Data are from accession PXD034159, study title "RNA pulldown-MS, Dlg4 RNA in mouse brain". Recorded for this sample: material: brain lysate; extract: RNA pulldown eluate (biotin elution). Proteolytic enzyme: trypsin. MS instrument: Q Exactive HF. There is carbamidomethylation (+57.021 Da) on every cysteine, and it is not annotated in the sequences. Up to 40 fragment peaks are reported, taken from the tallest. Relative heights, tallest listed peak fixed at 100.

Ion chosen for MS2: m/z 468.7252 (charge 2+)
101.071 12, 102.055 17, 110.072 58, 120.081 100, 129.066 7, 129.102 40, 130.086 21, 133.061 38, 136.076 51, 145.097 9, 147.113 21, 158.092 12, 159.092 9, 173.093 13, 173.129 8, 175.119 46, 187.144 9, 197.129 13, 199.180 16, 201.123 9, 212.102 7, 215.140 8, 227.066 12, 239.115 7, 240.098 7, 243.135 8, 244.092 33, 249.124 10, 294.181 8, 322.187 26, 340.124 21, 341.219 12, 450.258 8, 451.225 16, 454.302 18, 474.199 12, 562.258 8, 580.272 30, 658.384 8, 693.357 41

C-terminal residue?
The residue is arginine (R).

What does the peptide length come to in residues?
The peptide has 7 residues.

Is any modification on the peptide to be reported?
The answer is no.

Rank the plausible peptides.
  DQLEEFR: 99%

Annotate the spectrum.
175.119 -> y1 | 322.187 -> y2 | 451.225 -> y3 | 580.272 -> y4 | 693.357 -> y5 | 244.092 -> b2 | 158.092 -> y1-NH3 | 562.258 -> y4-H2O | 227.066 -> b2-NH3 | 215.140 -> internal LE-CO | 243.135 -> internal LE | 101.071 -> imm(Q) | 102.055 -> imm(E) | 120.081 -> imm(F)